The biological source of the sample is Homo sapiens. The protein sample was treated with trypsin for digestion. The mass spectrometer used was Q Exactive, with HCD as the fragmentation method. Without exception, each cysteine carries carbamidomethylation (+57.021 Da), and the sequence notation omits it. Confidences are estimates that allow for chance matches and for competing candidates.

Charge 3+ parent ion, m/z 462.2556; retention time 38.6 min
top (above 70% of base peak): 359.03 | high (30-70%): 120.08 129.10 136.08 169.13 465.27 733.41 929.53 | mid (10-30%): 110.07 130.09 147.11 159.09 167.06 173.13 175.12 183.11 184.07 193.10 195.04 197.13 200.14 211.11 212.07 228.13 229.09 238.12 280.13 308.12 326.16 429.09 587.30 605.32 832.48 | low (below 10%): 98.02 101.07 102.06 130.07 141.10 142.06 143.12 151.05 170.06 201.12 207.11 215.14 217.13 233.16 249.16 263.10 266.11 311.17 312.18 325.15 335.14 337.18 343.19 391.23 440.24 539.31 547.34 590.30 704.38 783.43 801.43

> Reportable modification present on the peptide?
No modifications to list.

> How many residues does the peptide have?
Number of residues: 11.

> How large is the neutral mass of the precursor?
That works out to 1383.745 Da: (m/z − 1.00728) × 3.

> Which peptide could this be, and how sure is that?
NNLNPVWRPFK
How sure: high

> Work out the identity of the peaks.
120.08: Imm-F, 129.10: y1-H2O, 130.09: y1-NH3, 147.11: y1, 159.09: Imm-W, 212.07: b2-NH3, 229.09: b2, 311.17: int. NPV, 325.15: b3-NH3, 391.23: y3, 440.24: int. WRP, 465.27: y7 2+, 539.31: int. PVWR, 547.34: y4, 587.30: int. WRPF, 733.41: y5, 783.43: int. PVWRPF, 832.48: y6, 929.53: y7

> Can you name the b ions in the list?
b2.

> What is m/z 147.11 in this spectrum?
The ion observed at m/z 147.11 is y1. It represents the last residue (K), charge 1+.